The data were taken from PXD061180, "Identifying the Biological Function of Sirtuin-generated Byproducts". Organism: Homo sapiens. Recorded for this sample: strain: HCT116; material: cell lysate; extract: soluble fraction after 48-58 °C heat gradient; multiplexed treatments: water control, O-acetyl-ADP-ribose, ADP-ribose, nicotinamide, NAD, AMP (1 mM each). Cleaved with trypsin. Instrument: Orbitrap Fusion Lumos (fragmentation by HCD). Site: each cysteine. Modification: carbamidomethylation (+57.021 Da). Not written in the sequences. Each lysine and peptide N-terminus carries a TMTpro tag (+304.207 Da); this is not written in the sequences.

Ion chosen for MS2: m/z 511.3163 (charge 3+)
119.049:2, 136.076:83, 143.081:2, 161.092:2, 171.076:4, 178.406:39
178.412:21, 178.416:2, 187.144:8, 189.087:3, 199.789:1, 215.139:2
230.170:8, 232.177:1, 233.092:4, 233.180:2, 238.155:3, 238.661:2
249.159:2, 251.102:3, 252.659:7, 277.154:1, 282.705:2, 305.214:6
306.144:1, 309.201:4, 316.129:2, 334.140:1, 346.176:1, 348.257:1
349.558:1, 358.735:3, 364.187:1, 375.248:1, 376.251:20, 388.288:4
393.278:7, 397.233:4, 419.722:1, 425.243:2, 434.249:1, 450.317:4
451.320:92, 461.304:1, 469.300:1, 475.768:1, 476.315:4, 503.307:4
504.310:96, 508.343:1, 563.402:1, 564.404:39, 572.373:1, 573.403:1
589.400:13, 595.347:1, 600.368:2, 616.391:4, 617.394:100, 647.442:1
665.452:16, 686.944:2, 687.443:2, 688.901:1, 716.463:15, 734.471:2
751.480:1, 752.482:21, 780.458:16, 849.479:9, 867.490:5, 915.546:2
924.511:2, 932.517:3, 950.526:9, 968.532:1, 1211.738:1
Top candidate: AQLYSTLK (99%)
Formula: C58[13C]14H120N12[15N]4O19 | Monoisotopic mass: 1530.9267 Da | Error: +0.3 ppm | Matched intensity: 77% | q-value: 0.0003 | Organism: Homo sapiens | Observed mass: 1530.927 Da | Cleavage: one end was not made by the enzyme | Residues whose order the peaks leave open: none
Annotation:
* 136.08 = immonium Y
* 161.09 = internal-ST-CO
* 171.08 = internal-ST-H2O
* 187.14 = internal-TL-CO
* 189.09 = internal-ST
* 215.14 = internal-TL
* 233.09 = internal-YS-H2O
* 249.16 = internal-LY-CO
* 251.10 = internal-YS
* 277.15 = internal-LY
* 282.71 = y2^2
* 305.21 = tag ion
* 346.18 = internal-LYS-H2O
* 348.26 = a1
* 364.19 = internal-LYS
* 376.25 = b1
* 451.32 = y1
* 476.32 = a2
* 504.31 = b2
* 564.40 = y2
* 589.40 = a3
* 600.37 = b3-NH3
* 617.39 = b3
* 647.44 = y3-H2O
* 665.45 = y3
* 734.47 = y4-H2O
* 752.48 = y4
* 780.46 = b4
* 849.48 = b5-H2O
* 867.49 = b5
* 915.55 = y5
* 950.53 = b6-H2O
* 968.53 = b6